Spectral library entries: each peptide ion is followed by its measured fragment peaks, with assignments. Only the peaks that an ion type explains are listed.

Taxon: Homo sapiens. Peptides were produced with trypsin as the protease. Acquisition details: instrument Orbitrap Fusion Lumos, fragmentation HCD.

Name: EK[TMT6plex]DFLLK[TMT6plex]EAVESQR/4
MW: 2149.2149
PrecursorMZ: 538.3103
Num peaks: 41
120.081 48 F immonium
175.119 15 y1
230.171 39 whole tag
286.152 4 y2-NH3
292.667 4 b3-H2O(2+)
373.182 4 y3-NH3
390.211 20 y3
469.299 12 b2-H2O
471.350 14 internal-LK[TMT6plex]
473.294 4 internal-K[TMT6plex]D
487.309 23 b2
519.253 23 y4
558.346 6 internal-K[TMT6plex]EA
579.328 4 y8-H2O(2+)
584.325 32 b3-H2O
584.435 7 internal-LLK[TMT6plex]
588.334 64 y8(2+)
600.391 12 internal-LK[TMT6plex]E
602.336 61 b3
618.321 31 y5
620.362 4 internal-K[TMT6plex]DF
635.870 5 y9-H2O(2+)
644.876 100 y9(2+)
657.913 4 b7-H2O(2+)
666.918 5 b7(2+)
671.426 5 internal-LK[TMT6plex]EA
674.395 4 y13(3+)
689.358 19 y6
701.417 49 y10(2+)
713.474 4 internal-LLK[TMT6plex]E
721.409 8 a4
731.399 18 b4-H2O
749.402 29 b4
766.957 5 b9(2+)
774.951 7 y11(2+)
800.389 4 y7-H2O
818.400 23 y7
832.462 5 y12(2+)
834.493 5 a5
844.477 7 b5-H2O
862.488 12 b5
Estimated probability: 99%

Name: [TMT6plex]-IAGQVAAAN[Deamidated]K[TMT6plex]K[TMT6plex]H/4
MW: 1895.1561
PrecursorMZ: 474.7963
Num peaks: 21
110.071 4 H immonium
156.077 9 y1
230.170 31 whole tag
315.260 6 a1
343.255 13 b1
352.892 4 y5(3+)
376.571 5 y6(3+)
400.249 7 y7(3+)
414.292 18 b2
435.800 28 y3(2+)
471.313 38 b3
493.314 12 y4(2+)
513.335 5 y2
528.832 32 y5(2+)
564.350 63 y6(2+)
571.376 16 a4
599.371 100 b4
649.402 13 y8(2+)
681.413 5 b5-NH3
698.438 15 b5
769.472 4 b6
Estimated probability: 99%